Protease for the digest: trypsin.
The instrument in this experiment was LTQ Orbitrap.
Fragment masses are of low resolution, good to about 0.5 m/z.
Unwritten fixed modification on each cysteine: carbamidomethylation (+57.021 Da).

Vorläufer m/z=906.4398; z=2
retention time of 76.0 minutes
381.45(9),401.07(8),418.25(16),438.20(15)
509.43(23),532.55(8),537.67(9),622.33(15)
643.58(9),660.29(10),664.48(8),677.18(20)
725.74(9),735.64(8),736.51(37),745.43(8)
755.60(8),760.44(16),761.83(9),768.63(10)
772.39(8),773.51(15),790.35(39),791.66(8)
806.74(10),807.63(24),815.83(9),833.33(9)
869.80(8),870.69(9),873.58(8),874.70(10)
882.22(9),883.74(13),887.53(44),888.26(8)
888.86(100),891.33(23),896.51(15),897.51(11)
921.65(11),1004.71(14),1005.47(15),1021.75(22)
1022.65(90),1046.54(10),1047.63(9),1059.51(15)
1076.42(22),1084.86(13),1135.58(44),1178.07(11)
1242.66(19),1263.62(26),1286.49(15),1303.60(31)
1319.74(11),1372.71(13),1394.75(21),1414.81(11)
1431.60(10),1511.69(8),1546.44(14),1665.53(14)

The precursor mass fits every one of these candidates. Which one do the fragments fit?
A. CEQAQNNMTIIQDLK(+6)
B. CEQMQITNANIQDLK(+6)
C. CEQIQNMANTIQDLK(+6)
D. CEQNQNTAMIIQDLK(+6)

Candidate B. Number of matched b and y ions: 10 for A, 20 for B, 10 for C and 12 for D.

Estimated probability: 0.99
Ions assigned:
mz,ion
1022.65,y9
1135.58,y10
790.35,b6
736.51,y6
1303.60,b11
1263.62,y11
807.63,y7
509.43,y4
891.33,b7
1076.42,b9
1394.75,y12
677.18,b5
418.25,b3
1059.51,b9-NH3
1005.47,b8
622.33,y5
1286.49,b11-NH3
773.51,b6-NH3
921.65,y8
1431.60,b12
660.29,b5-NH3
761.83,y13^2+
381.45,y3
772.39,b6-H2O
873.58,b7-H2O
401.07,b3-NH3